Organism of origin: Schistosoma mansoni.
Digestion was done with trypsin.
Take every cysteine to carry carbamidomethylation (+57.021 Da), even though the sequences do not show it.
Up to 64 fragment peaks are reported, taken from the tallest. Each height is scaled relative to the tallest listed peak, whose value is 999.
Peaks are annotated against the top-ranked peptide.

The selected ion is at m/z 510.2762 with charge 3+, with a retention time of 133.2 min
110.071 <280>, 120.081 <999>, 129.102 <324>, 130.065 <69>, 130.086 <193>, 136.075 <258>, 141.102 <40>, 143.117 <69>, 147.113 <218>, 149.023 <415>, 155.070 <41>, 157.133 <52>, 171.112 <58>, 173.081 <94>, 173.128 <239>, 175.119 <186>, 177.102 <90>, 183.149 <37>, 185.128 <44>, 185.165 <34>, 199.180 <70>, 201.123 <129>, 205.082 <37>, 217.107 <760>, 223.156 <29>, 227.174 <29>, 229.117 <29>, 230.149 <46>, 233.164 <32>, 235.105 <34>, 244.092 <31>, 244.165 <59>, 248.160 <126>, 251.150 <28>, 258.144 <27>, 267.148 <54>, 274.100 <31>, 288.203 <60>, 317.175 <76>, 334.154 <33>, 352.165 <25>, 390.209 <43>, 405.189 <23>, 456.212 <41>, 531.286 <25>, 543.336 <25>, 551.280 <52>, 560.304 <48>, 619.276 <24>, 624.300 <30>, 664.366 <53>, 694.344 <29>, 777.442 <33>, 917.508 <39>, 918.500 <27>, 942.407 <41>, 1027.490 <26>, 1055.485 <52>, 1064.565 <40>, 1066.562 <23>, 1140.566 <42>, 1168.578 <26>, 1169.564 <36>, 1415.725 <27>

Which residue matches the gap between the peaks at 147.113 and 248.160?
Subtraction gives 101.047, which matches the residue mass of threonine (T) (101.048).

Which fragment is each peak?
y1 (147.113); y2 (248.160); y8 (917.508); y9 (1064.565); y12 (1415.725); b2 (171.112); b9 (1055.485); b10 (1168.578); y1-H2O (129.102); y1-NH3 (130.086); y2-H2O (230.149); a2 (143.117); internal GFF (352.165); imm(F) (120.081)

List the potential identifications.
#1 IGFFFGDRDLITK [almost certain]

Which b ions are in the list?
b2, b9 and b10.

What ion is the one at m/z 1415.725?
Peak m/z 1415.725 -> y12: the last 12 residues (GFFFGDRDLITK), charge 1+.

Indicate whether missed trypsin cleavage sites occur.
1: after R8.